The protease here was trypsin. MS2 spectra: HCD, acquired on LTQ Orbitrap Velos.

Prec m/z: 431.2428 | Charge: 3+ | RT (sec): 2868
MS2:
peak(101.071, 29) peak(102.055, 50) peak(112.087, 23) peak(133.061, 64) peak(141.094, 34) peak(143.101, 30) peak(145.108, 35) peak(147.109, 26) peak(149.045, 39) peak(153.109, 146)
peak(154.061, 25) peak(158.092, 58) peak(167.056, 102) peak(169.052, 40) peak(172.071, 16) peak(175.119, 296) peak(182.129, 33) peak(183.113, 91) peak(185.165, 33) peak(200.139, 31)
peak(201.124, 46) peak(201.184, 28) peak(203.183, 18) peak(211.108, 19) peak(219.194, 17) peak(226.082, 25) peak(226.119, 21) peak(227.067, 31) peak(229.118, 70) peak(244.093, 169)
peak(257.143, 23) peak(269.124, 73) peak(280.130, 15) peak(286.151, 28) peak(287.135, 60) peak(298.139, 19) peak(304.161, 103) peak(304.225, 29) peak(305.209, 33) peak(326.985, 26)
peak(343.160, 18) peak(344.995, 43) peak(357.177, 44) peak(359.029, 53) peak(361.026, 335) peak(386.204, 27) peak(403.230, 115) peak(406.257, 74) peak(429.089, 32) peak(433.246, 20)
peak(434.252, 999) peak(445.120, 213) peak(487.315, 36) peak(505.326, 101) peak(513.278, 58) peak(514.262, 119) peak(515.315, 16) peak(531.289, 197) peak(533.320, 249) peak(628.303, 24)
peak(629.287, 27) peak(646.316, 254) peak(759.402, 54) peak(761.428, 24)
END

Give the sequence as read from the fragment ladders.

The precursor at m/z 431.2428, charge 3+, has a neutral mass of 1290.707 Da.

y ladder (C-terminus first), start = water + proton (19.018):
y1 175.119: +156.101 = R
y2 304.161: +129.042 = E
y3 403.230: +99.069 = V
y4 531.289: +128.059 = Q
y5 646.316: +115.027 = D
y6 759.402: +113.086 = L/I
Gap from the last y ion to MH+: 532.31 = a gap consistent with D + L/I, or E + V, or M + P, after taking off the terminal +304.21

b series, N-terminal residue first, counted from a proton (1.007):
b1 434.252: +433.245 = E with the terminal +304.21
b2 533.320: +99.068 = V
b4 761.428: +228.108 = a gap consistent with D + L/I, or E + V, or M + P

[+304.2054]-EVLDQVER, calculated mass 1290.709 Da, is the peptide that was matched. These steps cannot tell L from I.

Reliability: near certain, 99%
Fragment assignments: {"434.252": "b1", "175.119": "y1", "646.316": "y5", "533.320": "b2", "531.289": "y4", "244.093": "internal DQ", "514.262": "y4-NH3", "403.230": "y3", "304.161": "y2", "505.326": "a2", "406.257": "a1", "229.118": "internal LD", "287.135": "y2-NH3", "513.278": "y4-H2O", "158.092": "y1-NH3", "759.402": "y6", "102.055": "Imm-E", "201.124": "internal LD-CO", "357.177": "internal LDQ", "305.209": "tag ion", "101.071": "Imm-Q", "286.151": "y2-H2O", "386.204": "y3-NH3", "629.287": "y5-NH3", "761.428": "b4", "628.303": "y5-H2O", "257.143": "y4-H2O++", "112.087": "Imm-R-NH3", "343.160": "internal DQV", "515.315": "b2-H2O"}